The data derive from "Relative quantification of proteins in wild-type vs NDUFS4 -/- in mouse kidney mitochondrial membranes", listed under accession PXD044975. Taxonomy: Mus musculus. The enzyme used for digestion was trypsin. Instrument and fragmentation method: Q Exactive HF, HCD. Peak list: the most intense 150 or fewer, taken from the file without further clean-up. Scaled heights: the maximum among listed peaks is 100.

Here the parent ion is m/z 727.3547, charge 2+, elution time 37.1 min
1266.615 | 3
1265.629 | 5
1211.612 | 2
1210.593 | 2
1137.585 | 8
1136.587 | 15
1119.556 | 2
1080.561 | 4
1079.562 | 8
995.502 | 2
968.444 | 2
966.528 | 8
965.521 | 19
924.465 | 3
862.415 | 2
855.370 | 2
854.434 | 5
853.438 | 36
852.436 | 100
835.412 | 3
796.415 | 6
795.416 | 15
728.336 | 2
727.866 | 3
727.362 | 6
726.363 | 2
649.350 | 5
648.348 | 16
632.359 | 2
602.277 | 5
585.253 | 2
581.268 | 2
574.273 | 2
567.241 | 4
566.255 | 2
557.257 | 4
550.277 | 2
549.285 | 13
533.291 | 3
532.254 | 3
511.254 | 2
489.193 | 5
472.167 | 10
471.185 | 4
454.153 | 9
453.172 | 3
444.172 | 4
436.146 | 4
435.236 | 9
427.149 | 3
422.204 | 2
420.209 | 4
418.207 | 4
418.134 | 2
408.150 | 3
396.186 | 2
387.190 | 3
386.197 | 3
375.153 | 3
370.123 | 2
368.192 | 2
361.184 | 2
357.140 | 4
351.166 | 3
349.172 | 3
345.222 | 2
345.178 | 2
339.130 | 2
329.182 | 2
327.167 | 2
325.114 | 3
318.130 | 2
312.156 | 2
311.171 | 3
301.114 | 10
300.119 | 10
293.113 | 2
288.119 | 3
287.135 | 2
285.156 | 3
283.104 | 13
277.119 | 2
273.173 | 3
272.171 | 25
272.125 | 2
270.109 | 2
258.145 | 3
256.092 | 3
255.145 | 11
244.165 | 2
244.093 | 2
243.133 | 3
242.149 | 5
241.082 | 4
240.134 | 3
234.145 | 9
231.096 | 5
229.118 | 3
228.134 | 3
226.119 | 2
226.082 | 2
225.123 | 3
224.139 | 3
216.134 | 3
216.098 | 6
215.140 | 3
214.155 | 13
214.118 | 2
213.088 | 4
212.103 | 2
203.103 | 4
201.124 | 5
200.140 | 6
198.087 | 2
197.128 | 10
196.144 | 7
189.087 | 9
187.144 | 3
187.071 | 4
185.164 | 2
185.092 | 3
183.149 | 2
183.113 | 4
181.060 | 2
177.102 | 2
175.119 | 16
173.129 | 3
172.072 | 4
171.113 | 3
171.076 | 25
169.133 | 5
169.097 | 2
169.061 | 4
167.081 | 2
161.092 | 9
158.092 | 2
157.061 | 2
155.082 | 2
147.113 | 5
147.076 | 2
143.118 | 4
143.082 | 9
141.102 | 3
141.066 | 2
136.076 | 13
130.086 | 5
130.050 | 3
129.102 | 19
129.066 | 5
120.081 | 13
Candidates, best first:
1. STEGNIGFVNYPR (99%)
Modifications: none | Formula: C64H96N18O21 | Mass error: -3.4 ppm | Protein match: Long-chain fatty acid transport protein 2 (Slc27a2, O35488) | Organism: Mus musculus | Measured neutral mass: 1452.695 Da | Termini: one end was not made by the enzyme | Residues the ladder does not order: S1-T2
Fragment annotation:
imm. F	120.081
imm. Y	136.076
internal-IG-CO	143.118
y1-NH3	158.092
a2	161.092
internal-EG-H2O	169.061
b2-H2O	171.076
internal-IG	171.113
internal-GN	172.072
y1	175.119
internal-EG	187.071
b2	189.087
internal-NI-CO	200.140
internal-TE-CO	203.103
internal-TE-H2O	213.088
internal-VN	214.118
internal-NI	228.134
internal-TE	231.096
y2-NH3	255.145
internal-TEG-H2O	270.109
y2	272.171
y2 isotope	273.173
internal-EGN-H2O	283.104
internal-GNI	285.156
internal-TEG	288.119
b3-H2O	300.119
internal-EGN	301.114
b3	318.130
b4-H2O	357.140
b4	375.153
y3-NH3	418.207
y3	435.236
b5-H2O	471.185
b5-NH3	472.167
b5	489.193
y4-NH3	532.254
y4	549.285
b6-NH3	585.253
b6	602.277
y5	648.348
y5 isotope	649.350
precursor 2+	727.362
precursor 2+ isotope	727.866
y6	795.416
y6 isotope	796.415
y7-NH3	835.412
y7	852.436
y7 isotope	853.438
y7 2nd isotope	854.434
y8	965.521
y8 isotope	966.528
y9	1079.562
y9 isotope	1080.561
y10-NH3	1119.556
y10	1136.587
y10 isotope	1137.585
y11	1265.629